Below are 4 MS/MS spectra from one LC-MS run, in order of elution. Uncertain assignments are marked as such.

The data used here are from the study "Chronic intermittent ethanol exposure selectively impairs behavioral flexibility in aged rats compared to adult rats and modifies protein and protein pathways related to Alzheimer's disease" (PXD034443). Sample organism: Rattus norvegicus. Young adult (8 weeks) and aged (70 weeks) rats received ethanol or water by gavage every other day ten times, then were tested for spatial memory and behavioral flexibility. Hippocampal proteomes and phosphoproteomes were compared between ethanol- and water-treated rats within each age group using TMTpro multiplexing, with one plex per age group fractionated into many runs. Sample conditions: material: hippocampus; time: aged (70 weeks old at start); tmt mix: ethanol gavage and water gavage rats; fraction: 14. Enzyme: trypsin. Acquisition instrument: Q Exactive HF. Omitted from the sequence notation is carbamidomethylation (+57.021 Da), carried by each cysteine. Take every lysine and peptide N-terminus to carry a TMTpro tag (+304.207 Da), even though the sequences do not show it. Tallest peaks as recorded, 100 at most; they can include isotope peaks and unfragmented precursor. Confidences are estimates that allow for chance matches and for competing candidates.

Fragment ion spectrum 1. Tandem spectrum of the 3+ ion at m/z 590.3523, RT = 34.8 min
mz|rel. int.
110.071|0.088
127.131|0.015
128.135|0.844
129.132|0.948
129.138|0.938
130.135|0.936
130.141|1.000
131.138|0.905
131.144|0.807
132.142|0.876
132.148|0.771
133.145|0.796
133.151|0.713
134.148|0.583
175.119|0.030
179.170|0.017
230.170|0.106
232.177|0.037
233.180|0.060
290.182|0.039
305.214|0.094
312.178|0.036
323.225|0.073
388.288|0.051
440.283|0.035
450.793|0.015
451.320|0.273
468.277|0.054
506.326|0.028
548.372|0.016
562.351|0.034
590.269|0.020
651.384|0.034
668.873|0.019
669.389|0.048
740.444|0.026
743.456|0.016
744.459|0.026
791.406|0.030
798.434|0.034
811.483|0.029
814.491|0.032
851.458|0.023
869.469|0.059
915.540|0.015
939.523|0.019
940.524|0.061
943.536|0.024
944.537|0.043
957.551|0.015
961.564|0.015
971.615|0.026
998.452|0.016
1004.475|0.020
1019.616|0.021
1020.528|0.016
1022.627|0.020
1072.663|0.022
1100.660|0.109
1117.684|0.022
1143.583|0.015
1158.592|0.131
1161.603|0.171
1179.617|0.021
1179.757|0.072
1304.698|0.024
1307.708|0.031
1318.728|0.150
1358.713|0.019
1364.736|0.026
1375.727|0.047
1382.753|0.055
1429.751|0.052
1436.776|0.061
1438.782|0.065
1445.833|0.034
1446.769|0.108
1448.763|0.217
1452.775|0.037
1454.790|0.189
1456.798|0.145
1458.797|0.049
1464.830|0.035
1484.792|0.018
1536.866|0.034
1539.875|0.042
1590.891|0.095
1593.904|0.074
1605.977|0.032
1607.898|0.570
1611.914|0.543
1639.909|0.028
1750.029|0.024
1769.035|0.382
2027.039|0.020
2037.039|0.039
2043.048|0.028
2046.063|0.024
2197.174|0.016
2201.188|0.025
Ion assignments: y1 451.320 | y4 798.434 | y5 869.469 | y6++ 651.384 | b1 468.277 | b2++ 450.793 | b3 971.615 | b6 1318.728 | y5-H2O 851.458 | a1 440.283 | p 1769.035 | whole tag 305.214 | reporter 127.131 | reporter 128.135 | reporter 129.132 | reporter 129.138 | reporter 130.135 | reporter 130.141 | reporter 131.138 | reporter 131.144 | reporter 132.142 | reporter 132.148 | reporter 133.145 | reporter 133.151 | reporter 134.148
Plausible peptides: {"YKAMESK": "very low", "YKAEMSK": "very low"}
Two adjacent residues could be the other way round.

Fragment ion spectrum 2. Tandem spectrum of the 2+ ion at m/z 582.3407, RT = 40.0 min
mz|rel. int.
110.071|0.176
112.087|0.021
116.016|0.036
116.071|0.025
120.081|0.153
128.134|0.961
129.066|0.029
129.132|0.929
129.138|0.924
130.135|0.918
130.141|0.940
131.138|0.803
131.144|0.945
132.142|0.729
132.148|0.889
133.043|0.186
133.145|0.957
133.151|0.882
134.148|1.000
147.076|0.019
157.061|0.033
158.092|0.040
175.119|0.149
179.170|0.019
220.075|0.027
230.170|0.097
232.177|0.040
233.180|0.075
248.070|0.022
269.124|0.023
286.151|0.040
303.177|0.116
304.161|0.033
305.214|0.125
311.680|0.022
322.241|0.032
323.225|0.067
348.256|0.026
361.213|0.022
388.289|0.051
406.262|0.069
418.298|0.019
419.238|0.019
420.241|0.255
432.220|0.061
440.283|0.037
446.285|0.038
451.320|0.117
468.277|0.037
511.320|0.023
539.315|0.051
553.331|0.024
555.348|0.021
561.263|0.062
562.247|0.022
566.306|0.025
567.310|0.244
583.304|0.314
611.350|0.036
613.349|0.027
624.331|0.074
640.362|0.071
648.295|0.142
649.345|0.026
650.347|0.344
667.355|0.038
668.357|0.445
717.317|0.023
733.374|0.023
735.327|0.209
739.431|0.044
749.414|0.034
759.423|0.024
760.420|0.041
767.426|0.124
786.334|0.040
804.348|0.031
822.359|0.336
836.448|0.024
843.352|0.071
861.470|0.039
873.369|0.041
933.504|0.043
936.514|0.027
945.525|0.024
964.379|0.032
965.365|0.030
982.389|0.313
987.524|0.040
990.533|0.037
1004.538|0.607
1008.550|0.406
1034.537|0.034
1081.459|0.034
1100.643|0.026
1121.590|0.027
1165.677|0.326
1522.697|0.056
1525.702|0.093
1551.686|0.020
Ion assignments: none
Plausible peptides: unidentified

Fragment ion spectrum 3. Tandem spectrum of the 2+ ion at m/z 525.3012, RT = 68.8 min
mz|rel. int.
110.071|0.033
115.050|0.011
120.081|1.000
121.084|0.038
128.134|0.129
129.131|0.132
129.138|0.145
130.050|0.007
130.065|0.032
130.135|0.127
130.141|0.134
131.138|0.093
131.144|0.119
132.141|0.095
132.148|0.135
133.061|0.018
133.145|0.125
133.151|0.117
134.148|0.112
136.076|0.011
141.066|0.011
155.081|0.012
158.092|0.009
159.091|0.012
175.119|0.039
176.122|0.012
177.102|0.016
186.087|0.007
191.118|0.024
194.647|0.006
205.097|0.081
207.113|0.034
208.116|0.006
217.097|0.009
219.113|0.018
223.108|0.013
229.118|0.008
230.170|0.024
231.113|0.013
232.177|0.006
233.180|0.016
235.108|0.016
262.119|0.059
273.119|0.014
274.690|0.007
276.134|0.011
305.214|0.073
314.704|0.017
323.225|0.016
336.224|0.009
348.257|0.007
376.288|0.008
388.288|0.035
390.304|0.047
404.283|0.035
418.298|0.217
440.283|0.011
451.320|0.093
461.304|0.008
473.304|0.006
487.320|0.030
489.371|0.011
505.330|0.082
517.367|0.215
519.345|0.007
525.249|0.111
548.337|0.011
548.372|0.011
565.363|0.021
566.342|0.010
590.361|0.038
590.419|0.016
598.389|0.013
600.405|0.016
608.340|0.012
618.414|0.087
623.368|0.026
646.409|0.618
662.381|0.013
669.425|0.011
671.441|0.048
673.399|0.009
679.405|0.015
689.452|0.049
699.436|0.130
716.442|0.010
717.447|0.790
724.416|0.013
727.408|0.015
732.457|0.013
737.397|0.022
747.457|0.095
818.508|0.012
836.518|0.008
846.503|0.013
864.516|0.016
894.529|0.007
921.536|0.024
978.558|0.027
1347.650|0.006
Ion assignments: none
Plausible peptides: no peptide assigned

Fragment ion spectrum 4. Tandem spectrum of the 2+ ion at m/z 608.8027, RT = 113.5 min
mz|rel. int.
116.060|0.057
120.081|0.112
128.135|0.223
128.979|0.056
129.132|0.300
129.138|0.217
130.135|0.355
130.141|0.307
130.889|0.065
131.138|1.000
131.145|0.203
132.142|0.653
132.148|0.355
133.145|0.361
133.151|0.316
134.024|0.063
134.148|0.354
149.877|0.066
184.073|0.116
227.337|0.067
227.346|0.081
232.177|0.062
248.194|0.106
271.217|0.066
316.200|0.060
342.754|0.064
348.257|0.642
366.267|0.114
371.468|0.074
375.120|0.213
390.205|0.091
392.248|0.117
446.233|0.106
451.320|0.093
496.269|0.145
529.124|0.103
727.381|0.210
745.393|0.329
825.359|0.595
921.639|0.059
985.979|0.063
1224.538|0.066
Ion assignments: none
Plausible peptides: not identified